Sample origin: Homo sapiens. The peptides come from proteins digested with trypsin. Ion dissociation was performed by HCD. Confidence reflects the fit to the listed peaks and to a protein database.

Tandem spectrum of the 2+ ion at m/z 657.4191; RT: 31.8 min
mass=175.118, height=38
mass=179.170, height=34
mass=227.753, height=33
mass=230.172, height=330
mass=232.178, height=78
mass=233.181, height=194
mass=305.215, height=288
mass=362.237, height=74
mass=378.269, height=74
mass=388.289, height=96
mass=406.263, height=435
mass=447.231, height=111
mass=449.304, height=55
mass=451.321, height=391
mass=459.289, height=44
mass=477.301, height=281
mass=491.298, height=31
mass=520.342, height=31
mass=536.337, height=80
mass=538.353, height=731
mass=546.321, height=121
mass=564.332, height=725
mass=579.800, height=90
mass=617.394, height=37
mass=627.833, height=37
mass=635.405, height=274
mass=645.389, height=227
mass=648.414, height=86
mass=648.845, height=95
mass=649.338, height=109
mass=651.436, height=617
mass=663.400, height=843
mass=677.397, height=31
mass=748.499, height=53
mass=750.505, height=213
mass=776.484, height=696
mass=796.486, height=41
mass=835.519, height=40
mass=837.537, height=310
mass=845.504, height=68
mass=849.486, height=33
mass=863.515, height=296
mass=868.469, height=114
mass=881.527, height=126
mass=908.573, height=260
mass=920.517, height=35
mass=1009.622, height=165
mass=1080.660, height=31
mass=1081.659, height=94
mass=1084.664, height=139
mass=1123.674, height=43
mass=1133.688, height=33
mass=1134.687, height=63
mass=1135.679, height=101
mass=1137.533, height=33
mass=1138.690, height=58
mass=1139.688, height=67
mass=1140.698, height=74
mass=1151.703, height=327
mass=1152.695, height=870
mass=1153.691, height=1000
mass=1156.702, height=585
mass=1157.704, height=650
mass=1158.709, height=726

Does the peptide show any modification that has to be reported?
Yes. Present: a TMTpro tag on the N-terminus and a TMTpro tag on K7.

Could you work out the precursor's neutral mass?
The neutral mass is 1312.824 Da, from (m/z − 1.00728) × 2.

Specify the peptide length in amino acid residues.
It contains 7 residues.

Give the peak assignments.
663.400: b4; 538.353: y2; 564.332: b3; 776.484: b5; 651.436: y3; 406.263: b1; 451.321: y1; 837.537: y5; 863.515: b6; 305.215: cleaved tag; 477.301: b2; 635.405: a4; 908.573: y6; 645.389: b4-18; 750.505: y4; 546.321: b3-18; 648.414: precursor-18^2; 536.337: a3; 378.269: a1; 845.504: b6-18; 449.304: a2; 459.289: b2-18; 835.519: a6; 520.342: y2-18

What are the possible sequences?
[+304.2071]-TASVLSK[+304.2071], 0.99

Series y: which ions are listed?
y1, y2, y3, y4, y5 and y6.

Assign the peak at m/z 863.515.
m/z 863.515 is due to b6, that is, the first 6 residues (TASVLS), charge 1+.

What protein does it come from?
Ribosomal L1 domain-containing protein 1 (RSL1D1, O76021), residues 312 to 318.

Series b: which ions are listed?
b1, b2, b3, b4, b5 and b6.